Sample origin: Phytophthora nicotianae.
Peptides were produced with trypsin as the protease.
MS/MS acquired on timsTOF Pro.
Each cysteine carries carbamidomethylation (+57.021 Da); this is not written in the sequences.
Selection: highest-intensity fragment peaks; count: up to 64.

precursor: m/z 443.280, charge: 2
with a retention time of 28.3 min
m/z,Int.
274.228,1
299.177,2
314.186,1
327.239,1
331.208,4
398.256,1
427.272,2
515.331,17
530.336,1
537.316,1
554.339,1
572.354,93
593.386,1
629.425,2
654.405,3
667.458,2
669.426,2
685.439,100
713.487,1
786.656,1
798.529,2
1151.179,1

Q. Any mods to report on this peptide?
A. No, nothing to report.

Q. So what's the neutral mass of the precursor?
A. (m/z − 1.00728) × 2 = 884.545 Da.

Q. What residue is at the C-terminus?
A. Arginine (R).

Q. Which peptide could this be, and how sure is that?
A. SLIGALGVR
Confidence: 0.99

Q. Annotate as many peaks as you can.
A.
- y3-NH3, 314.19
- y3, 331.21
- y4-NH3, 427.27
- y5, 515.33
- y6, 572.35
- y7, 685.44
- y8, 798.53

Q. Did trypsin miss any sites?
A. No, none.

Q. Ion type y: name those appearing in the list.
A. y3, y5, y6, y7 and y8.

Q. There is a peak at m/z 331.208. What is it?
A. Peak at m/z 331.208, assigned y3: the last 3 residues (GVR), charge 1+.

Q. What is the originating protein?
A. Thioredoxin domain-containing protein (L914_09667, W2NC05), residues 91 to 99 (shared; other genes: 5).